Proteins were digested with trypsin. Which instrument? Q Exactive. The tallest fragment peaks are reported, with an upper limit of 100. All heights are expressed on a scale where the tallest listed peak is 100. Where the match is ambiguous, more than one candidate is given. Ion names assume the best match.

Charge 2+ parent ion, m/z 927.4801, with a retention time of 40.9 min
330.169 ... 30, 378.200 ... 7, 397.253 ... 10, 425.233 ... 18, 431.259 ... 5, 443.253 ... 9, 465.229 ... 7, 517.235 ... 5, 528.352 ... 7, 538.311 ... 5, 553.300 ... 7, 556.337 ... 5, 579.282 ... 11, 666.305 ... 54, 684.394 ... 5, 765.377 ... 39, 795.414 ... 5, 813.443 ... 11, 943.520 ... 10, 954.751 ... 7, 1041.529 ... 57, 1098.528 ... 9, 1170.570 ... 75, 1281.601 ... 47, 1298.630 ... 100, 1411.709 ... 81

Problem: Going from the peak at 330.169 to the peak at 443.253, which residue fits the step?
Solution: That is a gap of 113.084, so it matches leucine or isoleucine (L/I) (residue mass 113.084).

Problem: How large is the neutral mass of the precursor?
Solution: 1852.946 Da; that is (m/z − 1.00728) times 2.

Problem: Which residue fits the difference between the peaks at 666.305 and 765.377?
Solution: The peaks are 99.072 apart, matching valine (V) with residue mass 99.068.

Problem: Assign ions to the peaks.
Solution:
b_3: 330.169
y_4: 378.200
b_4: 443.253
y_5: 465.229
b_5: 556.337
y_6: 579.282
y_7: 666.305
b_6: 684.394
y_8: 765.377
b_7-H2O: 795.414
b_7: 813.443
y_10: 1041.529
y_11: 1170.570
y_12-NH3: 1281.601
y_12: 1298.630
y_13: 1411.709

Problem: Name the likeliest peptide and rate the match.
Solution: LESLLQELYVSNSSSGK
Chance of being right: 99%

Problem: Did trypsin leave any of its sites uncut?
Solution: None were missed.

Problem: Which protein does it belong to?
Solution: AT3G11560 protein (At3g11560, Q8H0W4), residues 557 to 573 (not unique: other genes encoding it, 4).

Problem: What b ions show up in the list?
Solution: b3, b4, b5, b6 and b7.

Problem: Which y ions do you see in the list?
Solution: y4, y5, y6, y7, y8, y10, y11, y12 and y13.